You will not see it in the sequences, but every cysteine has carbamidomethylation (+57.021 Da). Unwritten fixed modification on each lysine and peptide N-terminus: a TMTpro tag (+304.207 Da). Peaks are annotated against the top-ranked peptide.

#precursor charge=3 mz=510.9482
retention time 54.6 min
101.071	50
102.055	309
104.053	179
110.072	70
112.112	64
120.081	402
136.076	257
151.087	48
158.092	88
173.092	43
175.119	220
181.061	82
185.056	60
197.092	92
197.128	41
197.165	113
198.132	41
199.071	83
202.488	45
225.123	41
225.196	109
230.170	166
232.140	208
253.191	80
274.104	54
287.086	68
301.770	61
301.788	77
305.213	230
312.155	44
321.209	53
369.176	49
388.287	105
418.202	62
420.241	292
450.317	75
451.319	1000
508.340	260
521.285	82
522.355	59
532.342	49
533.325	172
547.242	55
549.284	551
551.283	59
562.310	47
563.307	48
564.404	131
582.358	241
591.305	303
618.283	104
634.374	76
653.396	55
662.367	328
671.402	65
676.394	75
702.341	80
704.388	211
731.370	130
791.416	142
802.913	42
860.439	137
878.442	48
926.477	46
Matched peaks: y1 +K 451.319, y2 +M 582.358, y3 +A 653.396, b1 +D 420.241, b2 +E 549.284, b3 +L 662.367, b4 +E 791.416, b5 +S 878.442, b5-18 860.439, a2 521.285, a3 634.374, imm. E 102.055, imm. M 104.053, whole tag 305.213
Putative IDs:
* DELESAMK (confidence 99%)
Molecular formula: C53[13C]14H113N11[15N]4O22S
Calculated mass: 1529.8256 Da
Order taken from the database: none

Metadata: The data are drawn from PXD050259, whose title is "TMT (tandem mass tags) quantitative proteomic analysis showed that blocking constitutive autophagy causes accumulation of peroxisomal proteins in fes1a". The sample derives from Arabidopsis thaliana. Sample details: material: seedlings; medium: MS solid medium. For digestion, trypsin was used. Mass spectrometer Q Exactive HF, fragmentation HCD.